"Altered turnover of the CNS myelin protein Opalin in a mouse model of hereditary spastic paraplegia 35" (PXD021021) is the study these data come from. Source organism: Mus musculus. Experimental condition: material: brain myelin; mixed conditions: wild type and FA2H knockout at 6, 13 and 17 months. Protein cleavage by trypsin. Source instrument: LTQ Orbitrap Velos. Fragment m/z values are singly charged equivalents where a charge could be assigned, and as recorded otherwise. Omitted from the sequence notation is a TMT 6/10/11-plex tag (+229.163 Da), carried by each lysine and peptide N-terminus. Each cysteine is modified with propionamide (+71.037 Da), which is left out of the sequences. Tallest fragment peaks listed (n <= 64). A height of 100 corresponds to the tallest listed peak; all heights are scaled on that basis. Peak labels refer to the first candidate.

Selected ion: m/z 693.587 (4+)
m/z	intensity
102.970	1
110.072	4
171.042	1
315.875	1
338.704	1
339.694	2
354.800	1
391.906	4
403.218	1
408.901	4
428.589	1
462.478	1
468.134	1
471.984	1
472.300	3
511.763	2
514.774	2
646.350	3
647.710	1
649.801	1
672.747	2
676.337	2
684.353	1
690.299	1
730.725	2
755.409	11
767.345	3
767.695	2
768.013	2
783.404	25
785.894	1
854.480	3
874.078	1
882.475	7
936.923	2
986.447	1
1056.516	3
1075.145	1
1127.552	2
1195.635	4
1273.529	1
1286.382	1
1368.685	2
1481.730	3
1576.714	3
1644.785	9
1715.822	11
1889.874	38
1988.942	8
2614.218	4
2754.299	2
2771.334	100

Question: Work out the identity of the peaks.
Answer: 110.072 [imm(H)]; 403.218 [y_3]; 472.300 [b_2]; 646.350 [b_3]; 684.353 [y_9++]; 755.409 [a_4]; 767.345 [y_16+++]; 783.404 [b_4]; 854.480 [a_5]; 882.475 [b_5]; 936.923 [y_13-NH3++]; 986.447 [y_14-NH3++]; 1056.516 [b_6]; 1127.552 [b_7]; 1195.635 [y_7]; 1481.730 [y_10]; 1576.714 [b_11]; 1644.785 [y_11]; 1715.822 [y_12]; 1889.874 [y_13]; 1988.942 [y_14]; 2771.334 [parent]

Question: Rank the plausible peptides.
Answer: LECHVCAYNGDNCFKPMR - 99%